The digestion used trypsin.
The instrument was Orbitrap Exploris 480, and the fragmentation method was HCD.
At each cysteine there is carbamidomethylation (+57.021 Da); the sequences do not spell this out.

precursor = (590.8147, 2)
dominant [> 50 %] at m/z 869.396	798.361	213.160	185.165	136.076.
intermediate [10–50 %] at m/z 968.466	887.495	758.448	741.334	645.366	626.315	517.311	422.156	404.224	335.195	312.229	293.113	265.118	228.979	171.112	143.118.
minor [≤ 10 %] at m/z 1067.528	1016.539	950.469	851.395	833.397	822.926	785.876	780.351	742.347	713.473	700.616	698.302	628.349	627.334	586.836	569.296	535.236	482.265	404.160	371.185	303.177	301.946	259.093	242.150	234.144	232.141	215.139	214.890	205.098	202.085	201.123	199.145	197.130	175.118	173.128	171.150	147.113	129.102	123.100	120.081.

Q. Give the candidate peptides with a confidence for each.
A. LVVAGN[+0.9840]GSFTSK, confident

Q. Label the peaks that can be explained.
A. 147.113 y1 | 234.144 y2 | 335.195 y3 | 482.265 y4 | 569.296 y5 | 626.315 y6 | 741.334 y7 | 798.361 y8 | 869.396 y9 | 968.466 y10 | 1067.528 y11 | 213.160 b2 | 312.229 b3 | 129.102 y1-H2O | 780.351 y8-H2O | 851.395 y9-H2O | 950.469 y10-H2O | 185.165 a2 | 143.118 internal VA-CO | 171.112 internal VA | 171.150 internal VV-CO | 199.145 internal VV | 120.081 imm F

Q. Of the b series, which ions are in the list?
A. b2 and b3.

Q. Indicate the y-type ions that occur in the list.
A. y1, y2, y3, y4, y5, y6, y7, y8, y9, y10 and y11.

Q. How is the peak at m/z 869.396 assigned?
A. The peak at m/z 869.396 is y9: the last 9 residues (AGNGSFTSK), charge 1+.

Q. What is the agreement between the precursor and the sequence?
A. +1.1 ppm, based on a calculated m/z of 590.8141.